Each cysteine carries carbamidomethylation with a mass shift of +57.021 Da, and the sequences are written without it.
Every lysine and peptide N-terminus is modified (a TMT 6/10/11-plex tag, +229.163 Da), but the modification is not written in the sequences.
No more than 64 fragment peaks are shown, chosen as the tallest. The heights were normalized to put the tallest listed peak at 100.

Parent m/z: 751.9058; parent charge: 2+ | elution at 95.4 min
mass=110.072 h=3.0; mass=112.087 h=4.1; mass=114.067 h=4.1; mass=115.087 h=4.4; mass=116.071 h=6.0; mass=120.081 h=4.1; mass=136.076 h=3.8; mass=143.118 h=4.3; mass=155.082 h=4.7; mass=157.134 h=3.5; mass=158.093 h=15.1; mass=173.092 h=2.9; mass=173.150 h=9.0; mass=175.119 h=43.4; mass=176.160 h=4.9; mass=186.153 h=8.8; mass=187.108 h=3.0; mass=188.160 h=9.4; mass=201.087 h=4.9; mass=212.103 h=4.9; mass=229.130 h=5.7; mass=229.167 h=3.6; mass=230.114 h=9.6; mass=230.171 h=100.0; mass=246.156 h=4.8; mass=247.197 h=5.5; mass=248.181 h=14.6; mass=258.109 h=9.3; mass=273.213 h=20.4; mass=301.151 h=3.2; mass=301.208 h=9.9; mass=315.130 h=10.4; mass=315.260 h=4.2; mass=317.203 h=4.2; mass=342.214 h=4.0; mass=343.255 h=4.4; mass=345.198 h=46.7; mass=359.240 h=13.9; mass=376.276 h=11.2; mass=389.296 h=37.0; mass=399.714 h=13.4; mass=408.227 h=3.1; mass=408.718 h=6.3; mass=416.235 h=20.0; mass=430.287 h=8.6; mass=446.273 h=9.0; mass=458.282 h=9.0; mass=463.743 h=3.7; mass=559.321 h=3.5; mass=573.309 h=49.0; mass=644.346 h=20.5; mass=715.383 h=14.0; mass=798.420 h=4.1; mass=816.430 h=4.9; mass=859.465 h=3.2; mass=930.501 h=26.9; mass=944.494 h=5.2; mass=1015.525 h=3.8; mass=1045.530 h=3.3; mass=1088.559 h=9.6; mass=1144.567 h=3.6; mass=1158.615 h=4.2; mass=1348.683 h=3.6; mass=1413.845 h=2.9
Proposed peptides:
1. DLDAATQAELAR (prob. 0.99)
Elemental formula: C60[13C]4H108N17[15N]O23
Theoretical neutral mass: 1501.7939 Da
Explained intensity: 63%
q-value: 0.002
From protein: ATP synthase subunit alpha, chloroplastic (atpA, Q4G397)
Measured neutral mass: 1501.797 Da
Peptide ends: one end was not made by the enzyme
Residues the ladder does not order: none
Identified fragments: R-17 immonium = 112.09; AT-18 internal = 155.08; y1-17 = 158.09; AT internal = 173.09; y1 = 175.12; AE internal = 201.09; TQ-18 internal = 212.10; y2-17 = 229.13; TQ internal = 230.11; intact tag = 230.17; y2 = 246.16; DAA internal = 258.11; ATQ internal = 301.15; a1 = 317.20; y3-17 = 342.21; b1 = 345.20; y3 = 359.24; a2 = 430.29; b2 = 458.28; y5 = 559.32; b3 = 573.31; b4 = 644.35; b5 = 715.38; b6-18 = 798.42; b6 = 816.43; y8 = 859.47; y9 = 930.50; b7 = 944.49; b8 = 1015.53; y10 = 1045.53; b9 = 1144.57; y11 = 1158.62

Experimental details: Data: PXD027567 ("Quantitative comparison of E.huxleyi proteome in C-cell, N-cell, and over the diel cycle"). The origin of the sample is Emiliania huxleyi. Protein digestion was performed with trypsin. Instrument: Q Exactive HF (fragmentation by HCD).